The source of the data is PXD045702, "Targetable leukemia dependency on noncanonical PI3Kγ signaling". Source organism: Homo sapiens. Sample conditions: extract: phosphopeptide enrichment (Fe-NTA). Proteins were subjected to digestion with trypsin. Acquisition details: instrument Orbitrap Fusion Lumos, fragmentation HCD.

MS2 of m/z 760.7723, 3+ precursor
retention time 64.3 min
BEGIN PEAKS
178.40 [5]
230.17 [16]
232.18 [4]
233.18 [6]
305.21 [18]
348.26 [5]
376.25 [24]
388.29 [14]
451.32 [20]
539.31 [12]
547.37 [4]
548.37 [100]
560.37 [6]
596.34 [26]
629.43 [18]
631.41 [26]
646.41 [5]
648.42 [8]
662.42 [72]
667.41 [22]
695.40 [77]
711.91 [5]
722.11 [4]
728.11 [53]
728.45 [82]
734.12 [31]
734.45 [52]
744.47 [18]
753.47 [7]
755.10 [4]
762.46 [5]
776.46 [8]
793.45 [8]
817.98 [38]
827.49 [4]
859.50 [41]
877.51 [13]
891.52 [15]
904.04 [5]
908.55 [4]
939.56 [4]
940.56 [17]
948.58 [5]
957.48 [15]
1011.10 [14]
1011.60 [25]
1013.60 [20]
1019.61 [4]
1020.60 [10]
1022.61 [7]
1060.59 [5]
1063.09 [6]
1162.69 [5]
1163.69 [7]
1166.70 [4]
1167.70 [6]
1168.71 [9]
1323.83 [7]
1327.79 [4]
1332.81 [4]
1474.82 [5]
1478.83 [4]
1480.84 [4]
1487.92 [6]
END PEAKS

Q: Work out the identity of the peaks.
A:
451.32,y1 +K[TMTpro]
548.37,y2 +P
957.48,y5 +PMT[Phospho]
793.45,y8++ +PVK[TMTpro]
376.25,b1 +[TMTpro]-A
539.31,b2 +Y
596.34,b3 +G
695.40,b4 +V
891.52,b6 +PV
1323.83,b7 +K[TMTpro]
662.42,b7++
776.46,b9++ +PM
631.41,y3-H3PO4
762.46,y4-H3PO4
859.50,y5-H3PO4
646.41,y6-H3PO4++
1487.92,y8-H3PO4
744.47,y8-H3PO4++
904.04,y11-H3PO4++
817.98,b10-H3PO4++
348.26,a1
667.41,a4
728.11,prec-H3PO4+++
629.43,PVK[TMTpro] internal
305.21,cleaved tag
728.45,prec-H3PO4+++ isotope

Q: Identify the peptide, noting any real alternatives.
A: [TMTpro]-AYGVPVK[TMTpro]PMT[Phospho]PK[TMTpro]
Confidence: 99%

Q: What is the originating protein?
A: Cyclin-dependent kinase 10 (CDK10, Q15131), residues 187 to 198.

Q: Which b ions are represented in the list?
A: b1, b2, b3, b4, b6, b7 and b9.